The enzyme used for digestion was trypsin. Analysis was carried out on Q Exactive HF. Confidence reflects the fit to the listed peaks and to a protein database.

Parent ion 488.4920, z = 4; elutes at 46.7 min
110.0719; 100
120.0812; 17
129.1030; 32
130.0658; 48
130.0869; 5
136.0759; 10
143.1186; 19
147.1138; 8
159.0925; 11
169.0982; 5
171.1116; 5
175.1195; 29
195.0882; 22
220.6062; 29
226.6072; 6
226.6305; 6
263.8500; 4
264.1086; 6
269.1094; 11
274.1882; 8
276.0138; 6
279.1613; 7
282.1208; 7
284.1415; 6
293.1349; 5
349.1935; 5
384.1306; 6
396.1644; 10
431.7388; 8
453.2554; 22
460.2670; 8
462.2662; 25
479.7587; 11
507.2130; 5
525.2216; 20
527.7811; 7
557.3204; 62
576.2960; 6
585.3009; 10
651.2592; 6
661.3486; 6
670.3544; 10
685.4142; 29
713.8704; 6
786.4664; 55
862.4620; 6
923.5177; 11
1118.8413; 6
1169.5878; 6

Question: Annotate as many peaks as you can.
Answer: 175.12: y1 +R; 274.19: y2 +V; 460.27: y3 +W; 557.32: y4 +P; 279.16: y4^2+; 685.41: y5 +K; 786.47: y6 +T; 923.52: y7 +H; 462.27: y7^2+; 527.78: y8^2+ +M; 1169.59: y9 +D; 585.30: y9^2+; 670.35: y11^2+ +GL; 713.87: y12^2+ +S; 195.09: b2 +HG; 282.12: b3 +S; 525.22: b5 +WG; 453.26: y7-18^2+; 576.30: y9-18^2+; 661.35: y11-18^2+; 264.11: b3-18; 507.21: b5-18; 651.26: b7-18; 143.12: int GL-28; 171.11: int GL; 269.11: int MH; 284.14: int PW; 110.07: H immonium; 159.09: W immonium

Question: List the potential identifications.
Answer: HGSWGSGLDMHTKPWVR [99%]

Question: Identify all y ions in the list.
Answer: y1, y2, y3, y4, y5, y6, y7, y8, y9, y11 and y12.